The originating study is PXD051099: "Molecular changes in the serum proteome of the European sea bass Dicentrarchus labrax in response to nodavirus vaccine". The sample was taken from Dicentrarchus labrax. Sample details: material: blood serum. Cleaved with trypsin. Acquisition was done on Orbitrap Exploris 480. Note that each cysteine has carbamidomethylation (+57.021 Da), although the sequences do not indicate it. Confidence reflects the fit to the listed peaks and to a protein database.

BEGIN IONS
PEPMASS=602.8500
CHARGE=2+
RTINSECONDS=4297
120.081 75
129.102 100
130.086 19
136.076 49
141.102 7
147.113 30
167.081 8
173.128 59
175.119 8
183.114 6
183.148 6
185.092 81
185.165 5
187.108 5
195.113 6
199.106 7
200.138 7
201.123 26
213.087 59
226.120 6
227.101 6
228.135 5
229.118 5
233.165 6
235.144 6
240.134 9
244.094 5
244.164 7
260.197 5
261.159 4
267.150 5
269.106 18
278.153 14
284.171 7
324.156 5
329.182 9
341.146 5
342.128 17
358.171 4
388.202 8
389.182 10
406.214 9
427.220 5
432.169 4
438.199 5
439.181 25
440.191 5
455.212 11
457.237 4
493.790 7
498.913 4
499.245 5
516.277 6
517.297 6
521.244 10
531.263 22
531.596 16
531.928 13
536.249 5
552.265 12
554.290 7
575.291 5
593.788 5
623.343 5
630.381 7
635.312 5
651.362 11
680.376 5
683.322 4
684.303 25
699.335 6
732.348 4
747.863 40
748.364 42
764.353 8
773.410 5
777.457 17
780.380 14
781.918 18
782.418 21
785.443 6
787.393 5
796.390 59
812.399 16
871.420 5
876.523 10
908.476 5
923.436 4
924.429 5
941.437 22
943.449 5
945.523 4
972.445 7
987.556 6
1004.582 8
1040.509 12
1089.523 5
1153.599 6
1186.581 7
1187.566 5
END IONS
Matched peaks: 129.102 (y(1)-H2O), 120.081 (F immonium), 173.128 (a(2)), 147.113 (y(1)), 201.123 (b(2)), 130.086 (y(1)-NH3), 777.457 (y(7)), 876.523 (y(8)), 329.182 (b(3)), 1004.582 (y(9)), 493.790 (y(9)-H2O²⁺), 630.381 (y(6)), 183.114 (b(2)-H2O), 987.556 (y(9)-NH3), 517.297 (y(5)), 260.197 (y(2))
Likeliest peptide: TVQVFLDAAIK
Posterior probability: 0.99
Molecular formula: C56H93N13O16 | Mass error: -0.7 ppm | Bond coverage: 7 of 10 | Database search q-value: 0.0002 | Source protein: Vitellogenin domain-containing protein (apobb.1, A0A8C4GX89) | Protein positions: 3582-3592 | Species: Dicentrarchus labrax | Observed mass: 1203.685 Da